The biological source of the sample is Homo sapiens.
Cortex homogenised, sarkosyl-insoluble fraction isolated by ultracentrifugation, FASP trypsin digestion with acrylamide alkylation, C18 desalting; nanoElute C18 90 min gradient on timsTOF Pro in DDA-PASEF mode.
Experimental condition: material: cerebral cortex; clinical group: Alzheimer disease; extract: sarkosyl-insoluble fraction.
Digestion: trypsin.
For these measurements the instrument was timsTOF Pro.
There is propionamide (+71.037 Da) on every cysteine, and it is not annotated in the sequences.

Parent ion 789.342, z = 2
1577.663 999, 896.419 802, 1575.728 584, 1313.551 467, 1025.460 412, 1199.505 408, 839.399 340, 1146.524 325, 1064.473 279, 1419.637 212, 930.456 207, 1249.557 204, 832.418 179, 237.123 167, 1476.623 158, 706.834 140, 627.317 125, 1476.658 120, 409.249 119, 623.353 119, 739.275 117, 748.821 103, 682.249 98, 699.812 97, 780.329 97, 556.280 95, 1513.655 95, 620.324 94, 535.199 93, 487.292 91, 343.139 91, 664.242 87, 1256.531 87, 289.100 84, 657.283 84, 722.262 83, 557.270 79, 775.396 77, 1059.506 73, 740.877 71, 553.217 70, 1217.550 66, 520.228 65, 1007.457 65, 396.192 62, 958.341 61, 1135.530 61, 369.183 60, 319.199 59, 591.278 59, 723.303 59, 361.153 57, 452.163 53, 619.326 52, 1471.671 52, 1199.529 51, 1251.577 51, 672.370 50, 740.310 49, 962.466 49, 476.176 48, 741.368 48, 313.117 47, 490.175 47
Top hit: TYGGCEGPDAM[Oxidation]YVK, 99%
Mods: oxidation on M11
Chemical formula: C67H100N16O24S2
Bonds covered: 10 of 13
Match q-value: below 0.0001
Protein match: Elongin-C (ELOC, Q15369)
Location: 7-20
Interpreted peaks:
| m/z | ion |
|---|---|
| 237.123 | a2+ |
| 361.153 | b4-H2O+ |
| 409.249 | y3+ |
| 452.163 | internal YGGC |
| 535.199 | b5-H2O+ |
| 553.217 | b5+ |
| 556.280 | y4+ |
| 627.317 | y5+ |
| 657.283 | y12++ |
| 664.242 | b6-H2O+ |
| 682.249 | b6+ |
| 739.275 | b7+ |
| 775.396 | y7-CH4SO+ |
| 780.329 | prec-H2O++ |
| 832.418 | y8-CH4SO+ |
| 839.399 | y7+ |
| 896.419 | y8+ |
| 1007.457 | y9-H2O+ |
| 1025.460 | y9+ |
| 1199.505 | y10+ |
| 1249.557 | y12-CH4SO+ |
| 1256.531 | y11+ |
| 1313.551 | y12+ |
| 1476.623 | y13+ |
| 1577.663 | prec+ |